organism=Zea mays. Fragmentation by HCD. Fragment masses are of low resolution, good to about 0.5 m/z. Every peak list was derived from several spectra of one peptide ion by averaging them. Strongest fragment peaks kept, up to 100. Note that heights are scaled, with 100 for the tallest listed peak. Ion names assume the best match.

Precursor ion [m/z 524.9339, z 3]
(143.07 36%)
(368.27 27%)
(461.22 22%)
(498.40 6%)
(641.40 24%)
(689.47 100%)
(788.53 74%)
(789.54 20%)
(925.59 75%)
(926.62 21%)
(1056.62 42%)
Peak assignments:
m/z 689.47: y6
m/z 788.53: y7 +V
m/z 925.59: y8 +H
m/z 1056.62: y9 +M
m/z 789.54: y7 iso1
m/z 926.62: y8 iso1
Likeliest peptide: GSMLQMHVKPETSK, high, 90%
PTMs: none
Formula: C66H113N19O21S2
Intensity explained: 74%